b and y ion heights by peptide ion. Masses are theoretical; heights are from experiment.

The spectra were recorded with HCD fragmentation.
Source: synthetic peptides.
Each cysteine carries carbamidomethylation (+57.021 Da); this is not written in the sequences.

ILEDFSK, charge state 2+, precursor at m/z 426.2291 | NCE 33
- 147.113  43 y1
- 227.175  13 b2
- 234.145  74 y2
- 381.213  64 y3
- 496.240  42 y4
- 625.283  93 y5
- 738.367  100 y6

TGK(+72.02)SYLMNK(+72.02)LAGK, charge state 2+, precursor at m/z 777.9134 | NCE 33
- 147.113  18 y1
- 159.076  9 b2
- 204.134  31 y2
- 275.171  47 y3
- 359.193  84 b3
- 388.255  29 y4
- 446.225  10 b4
- 588.372  16 y5
- 640.831  6 b10++
- 702.414  38 y6
- 722.372  6 b6
- 727.390  4 y12++
- 833.455  71 y7
- 946.539  62 y8
- 1109.602  62 y9
- 1167.571  9 b9
- 1196.634  100 y10

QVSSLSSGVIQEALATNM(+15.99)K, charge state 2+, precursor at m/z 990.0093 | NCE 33
- 147.113  27 y1
- 228.134  97 b2
- 294.148  34 y2
- 315.166  42 b3
- 402.198  22 b4
- 408.191  60 y3
- 509.239  93 y4
- 515.282  13 b5
- 580.276  100 y5
- 693.360  61 y6
- 764.397  47 y7
- 893.440  48 y8
- 958.520  12 b10
- 1021.498  46 y9
- 1134.582  78 y10
- 1286.659  15 b13
- 1290.672  41 y12
- 1377.704  43 y13
- 1464.736  64 y14
- 1577.820  16 y15
- 1751.884  13 y17

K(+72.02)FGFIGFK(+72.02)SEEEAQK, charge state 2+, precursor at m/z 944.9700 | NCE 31
- 147.113  68 y1
- 275.171  18 y2
- 346.208  6 y3
- 348.192  37 b2
- 405.213  100 b3
- 475.251  13 y4
- 552.282  24 b4
- 604.294  27 y5
- 643.327  23 b10++
- 665.366  23 b5
- 722.387  9 b6
- 772.369  8 b12++
- 820.368  55 y7
- 1020.484  16 y8
- 1069.572  15 b8
- 1156.604  8 b9
- 1167.553  2 y9
- 1224.574  68 y10
- 1337.658  41 y11
- 1484.727  9 y12
- 1541.748  30 y13
- 1543.731  3 b12
- 1688.817  3 y14